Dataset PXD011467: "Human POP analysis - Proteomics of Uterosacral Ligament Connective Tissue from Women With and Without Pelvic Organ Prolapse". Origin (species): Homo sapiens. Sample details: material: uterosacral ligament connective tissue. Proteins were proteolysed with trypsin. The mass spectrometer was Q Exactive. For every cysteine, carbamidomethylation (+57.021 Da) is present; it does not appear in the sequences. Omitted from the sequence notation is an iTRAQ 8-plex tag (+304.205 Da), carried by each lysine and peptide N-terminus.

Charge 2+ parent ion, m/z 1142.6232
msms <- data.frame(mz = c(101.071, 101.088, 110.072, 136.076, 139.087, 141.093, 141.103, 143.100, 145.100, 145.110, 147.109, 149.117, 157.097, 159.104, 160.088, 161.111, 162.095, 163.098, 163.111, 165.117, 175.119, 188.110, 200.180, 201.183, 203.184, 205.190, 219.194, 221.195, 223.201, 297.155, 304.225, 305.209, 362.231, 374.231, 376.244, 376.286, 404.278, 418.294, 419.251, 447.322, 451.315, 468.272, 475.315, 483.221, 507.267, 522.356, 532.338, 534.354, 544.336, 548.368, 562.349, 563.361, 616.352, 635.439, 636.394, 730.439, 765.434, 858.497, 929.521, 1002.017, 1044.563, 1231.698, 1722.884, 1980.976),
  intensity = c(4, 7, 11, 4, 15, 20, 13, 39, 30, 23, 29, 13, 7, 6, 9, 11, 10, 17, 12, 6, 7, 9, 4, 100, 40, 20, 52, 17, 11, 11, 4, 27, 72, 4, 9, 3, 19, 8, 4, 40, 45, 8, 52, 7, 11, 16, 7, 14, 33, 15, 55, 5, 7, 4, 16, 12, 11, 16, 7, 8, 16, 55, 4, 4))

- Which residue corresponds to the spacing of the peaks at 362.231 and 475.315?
  The spacing of 113.084 matches leucine or isoleucine (L/I), whose residue mass is 113.084.

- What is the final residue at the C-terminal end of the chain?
  K, that is, lysine.

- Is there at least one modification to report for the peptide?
  Negative.

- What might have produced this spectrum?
  GLSPAQADSQFLENAK, probability 0.99

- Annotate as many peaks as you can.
  101.071 Imm-Q
297.155 int PAQ
305.209 whole tag
362.231 b1+
447.322 a2+
451.315 y1+
475.315 b2+
522.356 y2+
534.354 a3+
544.336 b3-H2O+
562.349 b3+
636.394 y3+
730.439 b5+
765.434 y4+
858.497 b6+
929.521 b7+
1044.563 b8+
1722.884 y13+

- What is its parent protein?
  Band 4.1-like protein 2 (EPB41L2, O43491), residues 384 to 399.

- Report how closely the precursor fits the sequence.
  The calculated value is m/z 1142.6233, and the resulting error is -0.1 ppm.

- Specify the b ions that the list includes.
  b1, b2, b3, b5, b6, b7 and b8.